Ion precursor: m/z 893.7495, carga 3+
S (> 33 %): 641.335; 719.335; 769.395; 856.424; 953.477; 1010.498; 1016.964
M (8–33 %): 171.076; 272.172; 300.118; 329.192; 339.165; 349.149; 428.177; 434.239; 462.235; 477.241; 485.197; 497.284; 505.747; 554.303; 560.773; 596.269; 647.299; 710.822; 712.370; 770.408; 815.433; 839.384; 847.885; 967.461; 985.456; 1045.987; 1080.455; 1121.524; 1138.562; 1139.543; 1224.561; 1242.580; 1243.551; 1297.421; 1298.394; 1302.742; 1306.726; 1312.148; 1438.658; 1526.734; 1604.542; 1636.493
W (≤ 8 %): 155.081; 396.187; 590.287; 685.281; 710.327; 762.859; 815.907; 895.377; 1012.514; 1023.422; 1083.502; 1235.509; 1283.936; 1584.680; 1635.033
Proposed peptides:
1. GFSGLQGPPGSP[Oxidation]GSP[Oxidation]GEQGPSGASGPAGPR	leaning, 70%
Ions assigned: GP internal at 155.081, P[Oxidation]G internal at 171.076, y2 at 272.172, P[Oxidation]GE internal at 300.118, y3 at 329.192, PPGS internal at 339.165, b4 at 349.149, P[Oxidation]GEQ internal at 428.177, a5 at 434.239, b5 at 462.235, y11^2 at 477.241, P[Oxidation]GEQG internal at 485.197, y5 at 497.284, y12^2 at 505.747, y6 at 554.303, y13-H2O^2 at 560.773, b6 at 590.287, y7 at 641.335, y16-H2O^2 at 710.327, y16-NH3^2 at 710.822, y8 at 712.370, y16^2 at 719.335, y17^2 at 762.859, y9 at 769.395, y10-NH3 at 839.384, y19^2 at 847.885, y10 at 856.424, y11 at 953.477, b11-H2O at 967.461, b11 at 985.456, y12 at 1010.498, y23^2 at 1016.964, y13-NH3 at 1121.524, y13 at 1138.562, b14-H2O at 1224.561, b14 at 1242.580

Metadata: Protein digestion was performed with trypsin. The data come from LTQ Orbitrap Velos.